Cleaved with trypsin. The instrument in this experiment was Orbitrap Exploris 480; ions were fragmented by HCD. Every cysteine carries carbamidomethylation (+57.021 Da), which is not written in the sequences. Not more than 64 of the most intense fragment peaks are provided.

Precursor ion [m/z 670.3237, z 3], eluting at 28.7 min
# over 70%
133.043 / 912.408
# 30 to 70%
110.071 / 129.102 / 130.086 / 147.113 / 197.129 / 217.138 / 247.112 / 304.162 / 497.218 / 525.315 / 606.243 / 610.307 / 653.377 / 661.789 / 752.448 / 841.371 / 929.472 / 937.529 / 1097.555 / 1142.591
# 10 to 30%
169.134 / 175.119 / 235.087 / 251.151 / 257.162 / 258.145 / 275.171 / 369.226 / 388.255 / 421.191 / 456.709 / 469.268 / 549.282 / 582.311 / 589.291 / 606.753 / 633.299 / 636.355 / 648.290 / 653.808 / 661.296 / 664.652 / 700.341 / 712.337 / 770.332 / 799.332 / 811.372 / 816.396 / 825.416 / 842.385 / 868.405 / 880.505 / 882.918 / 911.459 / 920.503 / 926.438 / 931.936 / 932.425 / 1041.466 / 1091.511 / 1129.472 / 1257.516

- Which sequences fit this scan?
  LMDHICAACGQVQHLQK
Conf.: 0.99

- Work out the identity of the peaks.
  [(110.071, "immonium H"), (129.102, "y1-H2O+"), (130.086, "y1-NH3+"), (133.043, "immonium C(cam)"), (147.113, "y1+"), (217.138, "a2+"), (251.151, "internal HI"), (257.162, "y2-H2O+"), (258.145, "y2-NH3+"), (275.171, "y2+"), (388.255, "y3+"), (421.191, "b7++"), (456.709, "b8++"), (469.268, "y8++"), (497.218, "b4+"), (525.315, "y4+"), (549.282, "y9++"), (582.311, "a5+"), (610.307, "b5+"), (636.355, "y5-NH3+"), (653.377, "y5+"), (664.652, "prec-NH3+++"), (700.341, "y12++"), (752.448, "y6+"), (770.332, "b6+"), (825.416, "y14++"), (841.371, "b7+"), (880.505, "y7+"), (882.918, "y15++"), (912.408, "b8+"), (920.503, "y8-NH3+"), (931.936, "b16++"), (937.529, "y8+"), (1097.555, "y9+"), (1129.472, "b10+"), (1257.516, "b11+")]
Probably mixed in: VSLDDVNDNPPR (2+, m/z 670.83): y1+ 175.119, y3+ 369.226, y6+ 712.337, y8+ 926.438, y9+ 1041.466